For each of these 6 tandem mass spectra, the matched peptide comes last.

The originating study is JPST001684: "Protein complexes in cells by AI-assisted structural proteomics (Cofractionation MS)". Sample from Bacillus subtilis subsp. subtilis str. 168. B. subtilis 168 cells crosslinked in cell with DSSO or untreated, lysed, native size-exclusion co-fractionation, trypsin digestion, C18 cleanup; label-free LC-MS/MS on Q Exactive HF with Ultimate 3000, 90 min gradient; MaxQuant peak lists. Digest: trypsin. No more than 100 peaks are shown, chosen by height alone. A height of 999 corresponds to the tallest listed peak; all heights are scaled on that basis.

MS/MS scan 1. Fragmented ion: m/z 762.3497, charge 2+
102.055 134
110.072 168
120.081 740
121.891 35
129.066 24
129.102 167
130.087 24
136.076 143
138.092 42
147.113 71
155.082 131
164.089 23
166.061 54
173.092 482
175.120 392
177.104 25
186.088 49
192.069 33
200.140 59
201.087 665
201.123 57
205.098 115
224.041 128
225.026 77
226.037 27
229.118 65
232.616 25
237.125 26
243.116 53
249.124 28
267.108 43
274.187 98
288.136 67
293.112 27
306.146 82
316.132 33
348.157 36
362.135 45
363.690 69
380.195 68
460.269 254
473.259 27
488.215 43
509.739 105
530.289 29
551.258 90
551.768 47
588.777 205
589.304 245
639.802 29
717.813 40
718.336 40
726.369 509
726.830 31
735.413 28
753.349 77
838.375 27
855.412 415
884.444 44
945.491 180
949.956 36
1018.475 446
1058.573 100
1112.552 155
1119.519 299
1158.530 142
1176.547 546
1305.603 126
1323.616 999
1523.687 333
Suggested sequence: AEFGTYEHEWVR [very high, 99%]
Fragment matches: 175.12 (y1) | 274.19 (y2) | 460.27 (y3) | 589.30 (y4) | 726.37 (y5) | 855.41 (y6) | 1018.48 (y7) | 509.74 (y7²⁺) | 1119.52 (y8) | 1176.55 (y9) | 588.78 (y9²⁺) | 1323.62 (y10) | 726.83 (y11²⁺) | 201.09 (b2) | 348.16 (b3) | 551.26 (y8-H2O²⁺) | 1158.53 (y9-H2O) | 1305.60 (y10-H2O) | 488.22 (b5-H2O) | 173.09 (a2) | 753.35 (prec-H2O²⁺) | 1523.69 (prec) | 177.10 (internal FG-CO) | 205.10 (internal FG) | 267.11 (internal EH) | 288.14 (internal EW-CO) | 293.11 (internal YE) | 306.15 (internal FGT) | 316.13 (internal EW) | 102.06 (imm E) | 110.07 (imm H) | 120.08 (imm F) | 136.08 (imm Y)

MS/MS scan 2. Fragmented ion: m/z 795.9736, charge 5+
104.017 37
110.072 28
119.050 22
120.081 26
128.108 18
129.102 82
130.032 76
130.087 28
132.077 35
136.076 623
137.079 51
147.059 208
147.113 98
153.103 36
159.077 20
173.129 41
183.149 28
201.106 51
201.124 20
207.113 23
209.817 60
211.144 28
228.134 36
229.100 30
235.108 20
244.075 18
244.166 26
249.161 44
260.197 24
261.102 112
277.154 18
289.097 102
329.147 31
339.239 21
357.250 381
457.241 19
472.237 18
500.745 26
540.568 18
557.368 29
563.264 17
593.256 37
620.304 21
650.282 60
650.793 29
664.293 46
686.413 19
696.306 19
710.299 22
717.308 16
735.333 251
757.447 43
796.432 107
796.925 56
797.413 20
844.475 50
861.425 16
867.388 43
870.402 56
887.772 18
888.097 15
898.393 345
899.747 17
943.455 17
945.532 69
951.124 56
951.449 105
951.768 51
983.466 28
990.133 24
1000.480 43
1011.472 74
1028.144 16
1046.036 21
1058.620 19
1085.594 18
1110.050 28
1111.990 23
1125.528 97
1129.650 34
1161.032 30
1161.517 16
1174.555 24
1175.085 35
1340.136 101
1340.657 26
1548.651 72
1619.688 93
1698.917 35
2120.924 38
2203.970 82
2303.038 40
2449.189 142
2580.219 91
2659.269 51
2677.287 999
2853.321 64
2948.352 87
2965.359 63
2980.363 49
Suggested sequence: YDKGEAAYLNC[+71.0371]PMTEEEFDRFHEALTSAETVPLK [high, 90%]
Fragment matches: 147.11 (y1) | 260.20 (y2) | 357.25 (y3) | 557.37 (y5) | 686.41 (y6) | 757.45 (y7) | 844.48 (y8) | 945.53 (y9) | 1058.62 (y10) | 1129.65 (y11) | 1698.92 (y15) | 1110.05 (y19²⁺) | 1174.56 (y20²⁺) | 2449.19 (y21) | 2580.22 (y22) | 2677.29 (y23) | 951.12 (y24³⁺) | 2965.36 (y25) | 593.26 (b5) | 664.29 (b6) | 735.33 (b7) | 898.39 (b8) | 1011.47 (b9) | 1125.53 (b10) | 563.26 (b10²⁺) | 650.28 (b11²⁺) | 129.10 (y1-H2O) | 130.09 (y1-NH3) | 339.24 (y3-H2O) | 2659.27 (y23-H2O) | 2948.35 (y25-NH3) | 717.31 (b7-H2O) | 870.40 (a8) | 159.08 (internal SA) | 173.13 (internal TV-CO) | 183.15 (internal PL-CO) | 201.11 (internal PM-CO) | 201.12 (internal TV) | 207.11 (internal AY-CO) | 211.14 (internal PL) | 228.13 (internal LN) | 229.10 (internal PM) | 235.11 (internal AY) | 249.16 (internal YL-CO) | 261.10 (internal NC[+71.0371]-CO) | 277.15 (internal YL) | 289.10 (internal NC[+71.0371]) | 329.15 (internal GEAA) | 110.07 (imm H) | 120.08 (imm F) | 136.08 (imm Y) | 137.08 (imm Y isotope)

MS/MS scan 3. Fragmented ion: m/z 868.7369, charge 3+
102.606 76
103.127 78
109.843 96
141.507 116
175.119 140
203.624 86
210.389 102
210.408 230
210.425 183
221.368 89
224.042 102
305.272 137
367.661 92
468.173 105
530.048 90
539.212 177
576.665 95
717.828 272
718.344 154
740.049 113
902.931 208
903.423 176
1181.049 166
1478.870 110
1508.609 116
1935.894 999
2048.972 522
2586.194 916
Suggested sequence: QDSGPAIMQLEPEEDNRDGYAIR [high, 90%]
Fragment matches: 175.12 (y1) | 717.83 (y12²⁺) | 902.93 (y15²⁺) | 1935.89 (y16) | 2048.97 (y17) | 1181.05 (y21²⁺) | 468.17 (b5-NH3) | 539.21 (b6-NH3)

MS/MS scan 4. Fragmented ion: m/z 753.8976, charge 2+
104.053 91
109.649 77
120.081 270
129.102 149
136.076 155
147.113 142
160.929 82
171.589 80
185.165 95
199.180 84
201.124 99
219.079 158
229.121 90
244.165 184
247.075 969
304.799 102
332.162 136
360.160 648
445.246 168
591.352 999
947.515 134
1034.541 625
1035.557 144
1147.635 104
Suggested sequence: MDLLSIQDPSFLK [very high, 99%]
Fragment matches: 147.11 (y1) | 591.35 (y5) | 947.52 (y8) | 1034.54 (y9) | 1147.64 (y10) | 247.08 (b2) | 360.16 (b3) | 129.10 (y1-H2O) | 219.08 (a2) | 332.16 (a3) | 201.12 (internal LS) | 445.25 (internal PSFL) | 104.05 (imm M) | 120.08 (imm F)

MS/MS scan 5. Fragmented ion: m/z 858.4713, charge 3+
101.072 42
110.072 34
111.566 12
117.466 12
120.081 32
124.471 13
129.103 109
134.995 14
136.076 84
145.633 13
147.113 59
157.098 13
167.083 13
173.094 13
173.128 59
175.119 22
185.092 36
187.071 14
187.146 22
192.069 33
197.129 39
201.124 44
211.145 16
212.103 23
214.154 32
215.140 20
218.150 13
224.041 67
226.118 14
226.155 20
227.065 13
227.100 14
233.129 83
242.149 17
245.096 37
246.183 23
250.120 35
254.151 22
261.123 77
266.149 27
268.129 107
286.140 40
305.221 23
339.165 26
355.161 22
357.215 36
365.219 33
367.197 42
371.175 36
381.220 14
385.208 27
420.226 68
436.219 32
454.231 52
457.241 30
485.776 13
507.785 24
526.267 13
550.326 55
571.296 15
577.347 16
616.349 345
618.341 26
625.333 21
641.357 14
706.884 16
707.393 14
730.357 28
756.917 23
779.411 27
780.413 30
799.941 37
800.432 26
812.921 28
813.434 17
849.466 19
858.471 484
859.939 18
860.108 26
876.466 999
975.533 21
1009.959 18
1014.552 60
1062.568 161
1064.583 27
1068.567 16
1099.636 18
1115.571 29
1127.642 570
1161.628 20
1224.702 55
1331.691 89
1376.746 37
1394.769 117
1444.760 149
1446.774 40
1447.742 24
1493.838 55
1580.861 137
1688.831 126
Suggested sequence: DKETGRLTLLPSTVSVPYPVC[+71.0371]VK [high, 90%]
Fragment matches: 147.11 (y1) | 246.18 (y2) | 420.23 (y3) | 616.35 (y5) | 779.41 (y6) | 876.47 (y7) | 975.53 (y8) | 1062.57 (y9) | 1161.63 (y10) | 1446.77 (y13) | 780.41 (y14²⁺) | 800.43 (b7) | 1014.55 (b9) | 507.79 (b9²⁺) | 1127.64 (b10) | 1224.70 (b11) | 706.88 (b13²⁺) | 799.94 (b15²⁺) | 849.47 (b16²⁺) | 129.10 (y1-H2O) | 1331.69 (y12-H2O) | 226.12 (b2-H2O) | 227.10 (b2-NH3) | 355.16 (b3-H2O) | 1394.77 (b13-H2O) | 1493.84 (b14-H2O) | 1580.86 (b15-H2O) | 1068.57 (b20-H2O²⁺) | 858.47 (prec³⁺) | 157.10 (internal PS-CO) | 167.08 (internal PS-H2O) | 173.13 (internal TV-CO) | 185.09 (internal PS) | 187.15 (internal LT-CO) | 197.13 (internal VP) | 201.12 (internal TV) | 211.15 (internal LP) | 215.14 (internal LT) | 233.13 (internal PY-CO) | 261.12 (internal PY) | 268.13 (internal PST-H2O) | 286.14 (internal PST) | 371.18 (internal PVC[+71.0371]) | 385.21 (internal PSTV) | 730.36 (internal PYPVC[+71.0371]V) | 136.08 (imm Y)

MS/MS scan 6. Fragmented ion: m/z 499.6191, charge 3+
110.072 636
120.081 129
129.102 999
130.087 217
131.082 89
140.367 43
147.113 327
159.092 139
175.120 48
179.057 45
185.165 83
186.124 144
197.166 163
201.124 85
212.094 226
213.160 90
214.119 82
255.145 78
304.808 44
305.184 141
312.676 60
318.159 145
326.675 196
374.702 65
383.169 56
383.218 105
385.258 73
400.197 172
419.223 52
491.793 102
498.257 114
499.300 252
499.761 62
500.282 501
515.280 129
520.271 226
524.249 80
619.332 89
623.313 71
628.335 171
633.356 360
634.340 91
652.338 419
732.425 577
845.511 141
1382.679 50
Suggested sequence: KLSADHLVITNGTK [very high, 99%]
Fragment matches: 147.11 (y1) | 305.18 (y3) | 419.22 (y4) | 520.27 (y5) | 633.36 (y6) | 732.43 (y7) | 845.51 (y8) | 491.79 (y9²⁺) | 628.34 (y12²⁺) | 515.28 (b5) | 652.34 (b6) | 326.68 (b6²⁺) | 383.22 (b7²⁺) | 129.10 (y1-H2O) | 130.09 (y1-NH3) | 619.33 (y12-H2O²⁺) | 634.34 (b6-H2O) | 318.16 (b6-NH3²⁺) | 374.70 (b7-NH3²⁺) | 185.17 (internal LV-CO) | 201.12 (internal LS) | 213.16 (internal LV) | 110.07 (imm H)